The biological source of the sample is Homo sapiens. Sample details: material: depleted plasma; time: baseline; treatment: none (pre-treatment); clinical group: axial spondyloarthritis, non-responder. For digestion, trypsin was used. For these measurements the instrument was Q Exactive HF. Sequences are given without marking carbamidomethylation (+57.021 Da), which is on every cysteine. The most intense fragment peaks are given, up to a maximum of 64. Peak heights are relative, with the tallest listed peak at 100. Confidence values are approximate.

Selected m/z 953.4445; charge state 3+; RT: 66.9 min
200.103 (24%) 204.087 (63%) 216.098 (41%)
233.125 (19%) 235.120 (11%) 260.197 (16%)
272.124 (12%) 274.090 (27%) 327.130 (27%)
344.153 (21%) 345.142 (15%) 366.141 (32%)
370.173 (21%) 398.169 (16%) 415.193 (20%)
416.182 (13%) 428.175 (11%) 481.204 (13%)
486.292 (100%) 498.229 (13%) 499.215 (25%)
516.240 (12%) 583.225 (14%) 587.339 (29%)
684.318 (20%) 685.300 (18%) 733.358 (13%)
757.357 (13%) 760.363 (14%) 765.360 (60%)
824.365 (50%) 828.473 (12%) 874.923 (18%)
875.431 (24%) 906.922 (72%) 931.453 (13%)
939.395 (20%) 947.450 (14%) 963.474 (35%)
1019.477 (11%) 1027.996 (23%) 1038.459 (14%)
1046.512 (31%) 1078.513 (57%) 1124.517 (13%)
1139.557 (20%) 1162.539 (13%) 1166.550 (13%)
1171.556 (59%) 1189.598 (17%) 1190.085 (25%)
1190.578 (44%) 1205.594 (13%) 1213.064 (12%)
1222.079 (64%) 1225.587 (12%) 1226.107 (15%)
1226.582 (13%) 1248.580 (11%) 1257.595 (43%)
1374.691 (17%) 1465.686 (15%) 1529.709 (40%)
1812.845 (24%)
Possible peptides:
1. SGAQATWTELPWPHEKVDGALCM[+15.9949]EK as its M+1 isotope	80%
2. SGAQ[+0.9840]ATWTELPWPHEKVDGALCM[+15.9949]EK	10%
The extra dalton could be deamidation or an isotope peak.
Organism: Homo sapiens | Neutral mass: 2857.312 Da (M+1 peak)
Assignments, assuming the first:
906.922 y(15)++
1222.079 y(20)++
765.360 y(13)++
1171.556 y(19)++
1078.513 y(18)++
824.365 y(7)+
1190.578 y(20)-CH4SO++ iso1
1257.595 y(21)++
216.098 b(3)+
1529.709 y(13)+
963.474 y(16)++
1046.512 y(18)-CH4SO++
327.130 b(4)-NH3+
499.215 b(6)-NH3+
1190.085 y(20)-CH4SO++
200.103 AQ internal
875.431 y(15)-CH4SO++ iso1
1812.845 y(15)+
1027.996 y(17)++
344.153 b(4)+
1139.557 y(19)-CH4SO++
939.395 y(8)+
415.193 b(5)+
684.318 b(7)-H2O+
685.300 b(7)-NH3+
874.923 y(15)-CH4SO++
398.169 b(5)-NH3+
1038.459 y(9)+
947.450 prec-NH3+++
760.363 y(7)-CH4SO+
583.225 y(4)+
1166.550 y(10)+
733.358 y(13)-CH4SO++
498.229 b(6)-H2O+
1162.539 y(19)-H2O++
272.124 VDG internal
1213.064 y(20)-H2O++
516.240 b(6)+
235.120 PH internal
1248.580 y(21)-H2O++
1019.477 y(17)-NH3++